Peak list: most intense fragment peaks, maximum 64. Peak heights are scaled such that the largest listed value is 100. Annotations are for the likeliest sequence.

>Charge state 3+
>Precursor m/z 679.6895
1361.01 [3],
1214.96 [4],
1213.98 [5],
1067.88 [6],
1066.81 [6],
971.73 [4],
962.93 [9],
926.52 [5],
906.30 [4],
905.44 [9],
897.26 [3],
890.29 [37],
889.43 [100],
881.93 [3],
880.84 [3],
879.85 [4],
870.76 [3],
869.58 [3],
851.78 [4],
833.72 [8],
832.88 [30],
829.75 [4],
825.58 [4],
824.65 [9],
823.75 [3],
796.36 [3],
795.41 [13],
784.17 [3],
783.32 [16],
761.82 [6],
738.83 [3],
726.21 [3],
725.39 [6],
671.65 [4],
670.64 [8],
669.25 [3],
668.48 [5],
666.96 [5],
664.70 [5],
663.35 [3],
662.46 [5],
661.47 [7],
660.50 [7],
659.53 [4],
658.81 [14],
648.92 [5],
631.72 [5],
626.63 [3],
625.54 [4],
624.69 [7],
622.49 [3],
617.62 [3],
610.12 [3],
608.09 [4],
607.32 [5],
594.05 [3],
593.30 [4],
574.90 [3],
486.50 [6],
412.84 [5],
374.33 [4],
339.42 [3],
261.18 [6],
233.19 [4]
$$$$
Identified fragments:
* 889.43 = y(14)++
* 832.88 = y(13)++
* 783.32 = y(12)++
* 824.65 = y(6)+
* 962.93 = y(15)++
* 1066.81 = b(9)+
* 1213.98 = b(10)+
* 971.73 = y(7)+
* 374.33 = b(3)+
* 825.58 = y(6)+ isotope
* 659.53 = y(5)-H2O+
* 1214.96 = b(10)+ isotope
* 1361.01 = b(11)+
Proposed sequence: LFLVDLHDIFM[Oxidation]PYIER
Assignment confidence: very strong
Error: +1.3 ppm
Cleavages seen: 7 of 15

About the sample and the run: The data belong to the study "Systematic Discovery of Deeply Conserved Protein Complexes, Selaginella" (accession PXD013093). The specimen is from Selaginella moellendorffii. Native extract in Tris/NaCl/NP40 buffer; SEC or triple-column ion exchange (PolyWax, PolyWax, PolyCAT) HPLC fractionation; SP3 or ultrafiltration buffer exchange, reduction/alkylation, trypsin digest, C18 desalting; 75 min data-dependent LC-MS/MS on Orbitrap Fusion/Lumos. Conditions of this sample: run type: fraction series; material: green tissue; extract: native protein extract, size exclusion chromatography; fraction: SEC fraction 26. Digestion protease: trypsin. The data come from Orbitrap Fusion Lumos. Low-resolution MS/MS; allow 0.5 m/z on fragment masses.